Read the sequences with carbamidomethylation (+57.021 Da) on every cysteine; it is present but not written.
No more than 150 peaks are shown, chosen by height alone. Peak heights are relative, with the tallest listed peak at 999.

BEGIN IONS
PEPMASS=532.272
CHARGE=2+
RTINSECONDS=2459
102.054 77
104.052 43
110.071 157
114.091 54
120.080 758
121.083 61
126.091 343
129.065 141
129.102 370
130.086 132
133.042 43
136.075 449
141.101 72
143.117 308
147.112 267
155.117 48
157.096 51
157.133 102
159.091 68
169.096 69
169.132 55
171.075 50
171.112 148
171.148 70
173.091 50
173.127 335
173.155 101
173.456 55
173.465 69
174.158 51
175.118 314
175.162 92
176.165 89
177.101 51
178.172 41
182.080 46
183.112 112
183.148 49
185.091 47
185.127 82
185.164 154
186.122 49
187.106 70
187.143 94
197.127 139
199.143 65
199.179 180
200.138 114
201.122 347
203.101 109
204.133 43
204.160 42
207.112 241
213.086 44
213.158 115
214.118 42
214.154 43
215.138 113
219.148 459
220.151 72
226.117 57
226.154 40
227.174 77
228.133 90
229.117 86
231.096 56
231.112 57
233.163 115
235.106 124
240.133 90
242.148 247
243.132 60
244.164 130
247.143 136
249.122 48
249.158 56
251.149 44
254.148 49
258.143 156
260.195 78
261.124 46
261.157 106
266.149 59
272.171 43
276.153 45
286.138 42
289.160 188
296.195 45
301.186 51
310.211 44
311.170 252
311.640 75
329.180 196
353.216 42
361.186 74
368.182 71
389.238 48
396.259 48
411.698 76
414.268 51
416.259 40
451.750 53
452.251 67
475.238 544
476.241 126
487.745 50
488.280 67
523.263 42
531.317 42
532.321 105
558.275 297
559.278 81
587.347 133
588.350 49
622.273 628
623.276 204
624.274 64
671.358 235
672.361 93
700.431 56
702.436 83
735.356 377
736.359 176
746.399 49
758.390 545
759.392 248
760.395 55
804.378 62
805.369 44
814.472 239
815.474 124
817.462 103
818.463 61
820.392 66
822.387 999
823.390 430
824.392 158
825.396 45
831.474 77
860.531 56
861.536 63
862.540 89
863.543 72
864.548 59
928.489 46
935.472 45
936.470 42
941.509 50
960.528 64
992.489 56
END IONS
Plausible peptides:
#1 AGLSLM[+15.9949]WNR (99%)
Modifications: oxidation on M6; Monoisotopic mass: 1062.5280 Da; Bonds covered: 8 of 8; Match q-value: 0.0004; Neutral mass: 1062.529 Da; Residues the ladder does not order: none
Matched peaks:
y1: 175.118
y2: 289.160
y3: 475.238
y4: 622.273
y4 2+: 311.640
y5: 735.356
y5 2+: 368.182
y6: 822.387
y6 2+: 411.698
y7: 935.472
y8: 992.489
b2: 129.065
b3: 242.148
b4: 329.180
y4-CH4SO: 558.275
y5-CH4SO: 671.358
y6-CH4SO: 758.390
y6-H2O: 804.378
y6-NH3: 805.369
y8-CH4SO: 928.489
y8-H2O 2+: 487.745
b4-H2O: 311.170
a3: 214.154
a4: 301.186
precursor-H2O 2+: 523.263
internal GLS-H2O: 240.133
internal GLS: 258.143
M immonium: 104.052
W immonium: 159.091
y3 M+1: 476.241
y4-CH4SO M+1: 559.278
y4 M+1: 623.276
y4 M+2: 624.274
y5-CH4SO M+1: 672.361
y5 M+1: 736.359
y6-CH4SO M+1: 759.392
y6-CH4SO M+2: 760.395
y6 M+1: 823.390
y6 M+2: 824.392
y6 M+3: 825.396
y7 M+1: 936.470

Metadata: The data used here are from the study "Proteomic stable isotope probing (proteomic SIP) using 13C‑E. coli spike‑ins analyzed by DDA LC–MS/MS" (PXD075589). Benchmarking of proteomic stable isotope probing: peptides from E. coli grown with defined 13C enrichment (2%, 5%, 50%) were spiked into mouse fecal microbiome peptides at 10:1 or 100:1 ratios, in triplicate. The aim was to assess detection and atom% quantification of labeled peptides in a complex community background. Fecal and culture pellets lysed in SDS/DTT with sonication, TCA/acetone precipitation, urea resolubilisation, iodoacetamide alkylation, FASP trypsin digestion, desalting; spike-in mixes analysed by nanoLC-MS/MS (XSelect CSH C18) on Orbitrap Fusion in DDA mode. The sample: organism: mouse gut microbiome with Escherichia coli spike-in; material: feces peptides spiked with E. coli peptides; treatment: 13C-labeled E. coli peptide spike-in; dose: 50 atom% 13C. Digestion was done with trypsin. Instrument: Orbitrap Fusion; fragmentation: HCD.